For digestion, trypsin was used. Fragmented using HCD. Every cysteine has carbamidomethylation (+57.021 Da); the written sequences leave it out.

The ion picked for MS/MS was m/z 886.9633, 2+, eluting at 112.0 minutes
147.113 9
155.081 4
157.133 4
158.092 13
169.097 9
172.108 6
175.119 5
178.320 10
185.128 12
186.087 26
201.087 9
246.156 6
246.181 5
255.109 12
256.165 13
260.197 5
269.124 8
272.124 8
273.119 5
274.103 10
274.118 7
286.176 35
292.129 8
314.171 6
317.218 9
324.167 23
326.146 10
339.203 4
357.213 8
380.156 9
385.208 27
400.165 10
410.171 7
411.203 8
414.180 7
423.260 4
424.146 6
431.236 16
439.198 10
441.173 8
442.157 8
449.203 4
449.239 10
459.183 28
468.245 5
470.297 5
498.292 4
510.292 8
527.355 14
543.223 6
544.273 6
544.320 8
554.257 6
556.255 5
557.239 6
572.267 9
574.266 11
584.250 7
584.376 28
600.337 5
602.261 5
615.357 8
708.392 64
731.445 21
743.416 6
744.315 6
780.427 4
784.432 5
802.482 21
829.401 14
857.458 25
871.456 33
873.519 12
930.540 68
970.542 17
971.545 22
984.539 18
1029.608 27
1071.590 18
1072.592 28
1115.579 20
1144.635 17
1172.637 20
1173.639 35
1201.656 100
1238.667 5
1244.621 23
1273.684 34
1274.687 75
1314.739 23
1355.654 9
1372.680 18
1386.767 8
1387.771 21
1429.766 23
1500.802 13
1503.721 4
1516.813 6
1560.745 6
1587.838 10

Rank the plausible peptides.
NASADIGDVGAAFGPIAVK (almost certain)

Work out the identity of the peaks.
- 147.113: y1
- 158.092: a2
- 186.087: b2
- 246.181: y2
- 255.109: b3-H2O
- 272.124: int GDV
- 273.119: b3
- 274.103: int SAD
- 317.218: y3
- 326.146: b4-H2O
- 339.203: int GPIA
- 385.208: int IGDV
- 441.173: b5-H2O
- 442.157: b5-NH3
- 459.183: b5
- 527.355: y5
- 544.273: a6
- 554.257: b6-H2O
- 572.267: b6
- 584.376: y6
- 731.445: y7
- 744.315: b8
- 802.482: y8
- 873.519: y9
- 930.540: y10
- 1029.608: y11
- 1144.635: y12
- 1201.656: y13
- 1314.739: y14
- 1429.766: y15
- 1500.802: y16
- 1587.838: y17

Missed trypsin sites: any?
No missed cleavages.

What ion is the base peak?
The peak at m/z 1201.656 comes from y13, that is, the last 13 residues (GDVGAAFGPIAVK), charge 1+.